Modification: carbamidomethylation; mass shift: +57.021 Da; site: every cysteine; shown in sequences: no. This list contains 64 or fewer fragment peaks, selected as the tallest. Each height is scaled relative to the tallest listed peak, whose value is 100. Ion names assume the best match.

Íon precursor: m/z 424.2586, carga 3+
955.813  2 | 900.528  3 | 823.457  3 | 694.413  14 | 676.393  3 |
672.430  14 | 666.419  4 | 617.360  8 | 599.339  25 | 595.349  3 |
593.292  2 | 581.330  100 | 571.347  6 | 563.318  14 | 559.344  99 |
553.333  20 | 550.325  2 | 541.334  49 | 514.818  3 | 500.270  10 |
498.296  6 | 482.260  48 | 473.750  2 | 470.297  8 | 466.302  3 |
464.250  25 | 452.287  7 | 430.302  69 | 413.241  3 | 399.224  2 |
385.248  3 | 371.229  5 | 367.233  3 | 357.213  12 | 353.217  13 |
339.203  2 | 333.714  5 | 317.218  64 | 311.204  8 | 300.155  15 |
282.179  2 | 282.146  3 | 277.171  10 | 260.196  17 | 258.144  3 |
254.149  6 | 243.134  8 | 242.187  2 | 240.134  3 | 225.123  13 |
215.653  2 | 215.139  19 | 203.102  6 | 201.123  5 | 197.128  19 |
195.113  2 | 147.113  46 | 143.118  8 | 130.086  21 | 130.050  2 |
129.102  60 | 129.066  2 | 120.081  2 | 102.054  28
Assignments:
  147.11 y1 +K
  260.20 y2 +L
  317.22 y3 +G
  430.30 y4 +L
  215.65 y4++
  559.34 y5 +E
  672.43 y6 +I
  514.82 y9++ +KEV
  243.13 b2 +EI
  371.23 b3 +K
  500.27 b4 +E
  599.34 b5 +V
  129.10 y1-H2O
  130.09 y1-NH3
  242.19 y2-H2O
  541.33 y5-H2O
  225.12 b2-H2O
  353.22 b3-H2O
  482.26 b4-H2O
  581.33 b5-H2O
  694.41 b6-H2O
  823.46 b7-H2O
  102.05 a1
  215.14 a2
  571.35 a5
  240.13 int. KE-H2O
  258.14 int. KE
  282.15 int. ELG-H2O
  300.16 int. ELG
  339.20 int. KEV-H2O
  357.21 int. KEV
  413.24 int. IELG
  470.30 int. IKEV
Ranked matches:
  EIKEVIELGLK - 99%
Formula: C58H103N13O18; Precursor mass error: -0.3 ppm; Cleavages seen: 9 of 10; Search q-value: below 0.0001; From protein: 26S proteasome regulatory subunit 8 homolog (SMACR_04125, A0A8S8ZHT0); Residues: 143-153; Order taken from the database: E1-I2

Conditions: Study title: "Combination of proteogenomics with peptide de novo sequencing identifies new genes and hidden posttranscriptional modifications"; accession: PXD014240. Derived from Sordaria macrospora. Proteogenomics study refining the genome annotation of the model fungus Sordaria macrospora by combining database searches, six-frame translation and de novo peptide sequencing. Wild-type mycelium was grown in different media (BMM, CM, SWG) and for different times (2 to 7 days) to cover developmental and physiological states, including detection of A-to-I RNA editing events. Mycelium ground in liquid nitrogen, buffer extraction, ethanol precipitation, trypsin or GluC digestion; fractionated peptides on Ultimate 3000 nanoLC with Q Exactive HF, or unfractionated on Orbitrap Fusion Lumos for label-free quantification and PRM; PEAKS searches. Experimental condition: strain: R19027 (wild type); genotype: wild type; genome: PRJNA391581; material: mycelium; time: 7 days; medium: BMM liquid medium; method: trypsin digestion, pH 8. The proteins were cleaved with trypsin.